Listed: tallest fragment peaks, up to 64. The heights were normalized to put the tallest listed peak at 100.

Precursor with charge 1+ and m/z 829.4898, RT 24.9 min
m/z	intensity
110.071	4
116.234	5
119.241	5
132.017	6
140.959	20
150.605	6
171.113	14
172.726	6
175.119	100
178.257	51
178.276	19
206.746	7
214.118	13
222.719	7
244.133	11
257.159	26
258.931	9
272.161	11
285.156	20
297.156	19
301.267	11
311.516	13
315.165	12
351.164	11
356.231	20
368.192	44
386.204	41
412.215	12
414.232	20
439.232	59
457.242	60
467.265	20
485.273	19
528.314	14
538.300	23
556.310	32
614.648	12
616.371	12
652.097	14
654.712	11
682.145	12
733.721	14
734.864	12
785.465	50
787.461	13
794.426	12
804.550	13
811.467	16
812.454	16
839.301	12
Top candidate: AAAATAVVR
Match probability: 99%
Not ruled out: nothing close
Elemental formula: C35H64N12O11
Calculated mass: 828.4818 Da
Precursor mass error: +0.9 ppm
Explained intensity: 52%
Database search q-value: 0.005
From protein: Serpin B8 (SERPINB8, P50452)
Species: Homo sapiens
Fragment annotation: 175.12: y1+, 616.37: y6+, 214.12: b3+, 285.16: b4+, 386.20: b5+, 457.24: b6+, 556.31: b7+, 528.31: y5-NH3+, 368.19: b5-H2O+, 439.23: b6-H2O+, 538.30: b7-H2O+, 257.16: a4+, 811.47: parent-H2O+, 812.45: parent-NH3+, 171.11: internal AV, 272.16: internal TAV, 315.17: internal AAAT

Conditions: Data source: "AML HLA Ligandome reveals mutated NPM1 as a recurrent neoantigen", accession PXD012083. Origin (species): Homo sapiens. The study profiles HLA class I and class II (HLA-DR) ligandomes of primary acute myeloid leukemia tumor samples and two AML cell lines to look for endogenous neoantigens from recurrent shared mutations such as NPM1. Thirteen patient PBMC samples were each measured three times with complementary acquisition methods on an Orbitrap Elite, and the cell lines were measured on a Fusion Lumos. Peptides analyzed as is, no protease digest. Precursors were fragmented using HCD.